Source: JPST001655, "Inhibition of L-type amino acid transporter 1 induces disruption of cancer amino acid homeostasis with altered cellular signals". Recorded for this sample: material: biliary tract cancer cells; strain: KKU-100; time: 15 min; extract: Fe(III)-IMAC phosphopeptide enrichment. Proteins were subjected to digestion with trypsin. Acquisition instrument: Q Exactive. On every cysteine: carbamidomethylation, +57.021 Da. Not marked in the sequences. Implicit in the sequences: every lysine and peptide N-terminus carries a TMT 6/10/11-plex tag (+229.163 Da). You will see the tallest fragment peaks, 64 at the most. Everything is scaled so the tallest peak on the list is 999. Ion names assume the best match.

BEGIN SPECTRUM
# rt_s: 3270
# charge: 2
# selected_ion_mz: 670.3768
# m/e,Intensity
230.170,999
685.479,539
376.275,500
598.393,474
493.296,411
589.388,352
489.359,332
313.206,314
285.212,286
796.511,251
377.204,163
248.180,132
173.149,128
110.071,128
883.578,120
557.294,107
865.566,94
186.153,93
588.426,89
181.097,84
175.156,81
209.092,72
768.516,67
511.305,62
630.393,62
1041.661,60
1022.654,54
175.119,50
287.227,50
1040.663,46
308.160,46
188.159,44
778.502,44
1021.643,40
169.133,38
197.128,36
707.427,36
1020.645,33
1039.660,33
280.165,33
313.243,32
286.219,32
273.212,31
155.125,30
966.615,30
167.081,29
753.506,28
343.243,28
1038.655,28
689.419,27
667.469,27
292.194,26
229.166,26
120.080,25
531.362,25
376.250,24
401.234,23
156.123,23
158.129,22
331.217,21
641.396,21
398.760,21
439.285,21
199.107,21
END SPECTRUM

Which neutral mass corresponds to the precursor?
The calculation (m/z − 1.00728) × 2 returns 1338.739 Da.

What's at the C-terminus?
Lysine, symbol K.

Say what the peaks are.
376.275: y1 +K | 489.359: y2 +I | 588.426: y3 +V | 685.479: y4 +P | 343.243: y4^2 | 377.204: b1 +M[+15.9949] | 667.469: y4-H2O | 768.516: y5-H3PO4 | 865.566: y6-H3PO4 | 557.294: b3-H3PO4 | 230.170: intact tag

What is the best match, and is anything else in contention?
  M[+15.9949]PT[+79.9663]PVIK: high

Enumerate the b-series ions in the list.
b1.

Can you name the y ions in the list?
y1, y2, y3 and y4.